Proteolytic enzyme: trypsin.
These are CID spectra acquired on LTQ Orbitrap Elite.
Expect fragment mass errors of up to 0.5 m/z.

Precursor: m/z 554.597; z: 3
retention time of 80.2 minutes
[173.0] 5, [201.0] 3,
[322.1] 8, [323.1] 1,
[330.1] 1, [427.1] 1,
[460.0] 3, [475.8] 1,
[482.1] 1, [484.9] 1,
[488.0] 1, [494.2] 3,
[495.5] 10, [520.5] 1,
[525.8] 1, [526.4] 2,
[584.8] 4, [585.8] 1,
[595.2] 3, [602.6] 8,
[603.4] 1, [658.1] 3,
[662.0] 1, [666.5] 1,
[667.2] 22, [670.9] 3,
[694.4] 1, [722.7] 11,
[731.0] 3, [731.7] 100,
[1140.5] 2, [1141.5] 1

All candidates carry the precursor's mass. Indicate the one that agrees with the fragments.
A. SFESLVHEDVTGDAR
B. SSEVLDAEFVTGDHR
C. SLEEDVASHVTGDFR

It's C: SLEEDVASHVTGDFR.

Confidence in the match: 99%
Fragment assignments: {"173.0": "a2", "201.0": "b2", "322.1": "y2", "460.0": "y8 2+", "494.2": "y4", "495.5": "y9 2+", "584.8": "b11 2+", "595.2": "y5", "602.6": "y11 2+", "667.2": "y12 2+", "670.9": "b13 2+", "722.7": "y13-NH3 2+ or y13-H2O 2+", "731.7": "y13 2+"}